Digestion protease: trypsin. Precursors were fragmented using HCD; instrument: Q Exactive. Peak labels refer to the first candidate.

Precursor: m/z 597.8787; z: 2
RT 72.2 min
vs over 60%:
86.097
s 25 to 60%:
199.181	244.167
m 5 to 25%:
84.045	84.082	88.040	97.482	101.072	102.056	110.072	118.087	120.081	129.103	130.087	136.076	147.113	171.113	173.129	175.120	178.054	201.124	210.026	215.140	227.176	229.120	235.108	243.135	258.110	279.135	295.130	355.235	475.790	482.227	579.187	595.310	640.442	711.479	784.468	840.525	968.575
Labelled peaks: 84.045 is E-H2O immonium, 84.082 is K-NH3 immonium, 86.097 is L/I immonium, 101.072 is Q immonium, 102.056 is E immonium, 129.103 is y1-H2O+, 130.087 is y1-NH3+, 147.113 is y1+, 171.113 is int GI, 199.181 is a2+, 227.176 is b2+, 244.167 is y2+, 258.110 is int QE, 355.235 is b3+, 475.790 is y9-H2O++, 595.310 is b6-NH3+, 640.442 is y6+, 711.479 is y7+, 840.525 is y8+, 968.575 is y9+
Best hit: LLQEAGILIPK (high, 99%)
PTMs: none | Mass error: +3.8 ppm | Backbone bonds with an ion: 6 of 10 | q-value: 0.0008 | Residues whose order the peaks leave open: G6-I9